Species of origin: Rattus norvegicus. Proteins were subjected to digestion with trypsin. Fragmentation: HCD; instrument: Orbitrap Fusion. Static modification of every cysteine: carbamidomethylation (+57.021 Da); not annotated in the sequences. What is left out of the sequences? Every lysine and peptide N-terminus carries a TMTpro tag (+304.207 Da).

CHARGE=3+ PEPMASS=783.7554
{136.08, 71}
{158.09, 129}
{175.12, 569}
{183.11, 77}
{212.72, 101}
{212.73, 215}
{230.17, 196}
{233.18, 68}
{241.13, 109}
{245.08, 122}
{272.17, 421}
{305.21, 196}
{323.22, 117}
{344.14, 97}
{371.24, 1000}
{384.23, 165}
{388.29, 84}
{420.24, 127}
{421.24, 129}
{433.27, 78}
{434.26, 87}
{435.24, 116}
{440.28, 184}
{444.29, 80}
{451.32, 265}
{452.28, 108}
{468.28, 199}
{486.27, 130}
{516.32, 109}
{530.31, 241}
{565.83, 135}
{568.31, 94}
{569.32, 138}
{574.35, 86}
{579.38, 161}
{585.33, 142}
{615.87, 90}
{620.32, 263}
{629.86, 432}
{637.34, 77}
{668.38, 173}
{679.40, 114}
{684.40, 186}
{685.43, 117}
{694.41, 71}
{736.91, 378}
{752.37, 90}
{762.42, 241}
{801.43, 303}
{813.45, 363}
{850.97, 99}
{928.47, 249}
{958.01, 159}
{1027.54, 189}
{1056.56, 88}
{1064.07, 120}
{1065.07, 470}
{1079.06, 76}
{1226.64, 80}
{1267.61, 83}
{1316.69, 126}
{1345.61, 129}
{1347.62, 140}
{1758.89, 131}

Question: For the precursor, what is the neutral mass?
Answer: Multiplying (m/z − 1.00728) by 3 gives a neutral mass of 2348.244 Da.

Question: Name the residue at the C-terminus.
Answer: Arginine, symbol R.

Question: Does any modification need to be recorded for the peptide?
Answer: Yes - oxidation on M16.

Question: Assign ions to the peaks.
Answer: y1+ 175.12, y3+ 435.24, b6++ 530.31, b7++ 565.83, b8++ 629.86, b9++ 679.40, b10++ 736.91, b11++ 801.43, b12++ 850.97, b14++ 958.01, y1-NH3+ 158.09, y3-CH4SO+ 371.24, y4-CH4SO+ 486.27, y5-CH4SO+ 585.33, y6-CH4SO+ 684.40, y7-CH4SO+ 813.45, y8-CH4SO+ 928.47, y9-CH4SO+ 1027.54, y11-CH4SO+ 1226.64, b3-NH3+ 685.43, b16-H2O++ 1079.06, parent-CH4SO+++ 762.42, int(VDE) 344.14, intact tag 305.21

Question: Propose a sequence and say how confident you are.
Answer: RLQQTQAQVDEVVDIM(ox)R
Probability correct: 99%

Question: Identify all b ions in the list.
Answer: b6, b7, b8, b9, b10, b11, b12 and b14.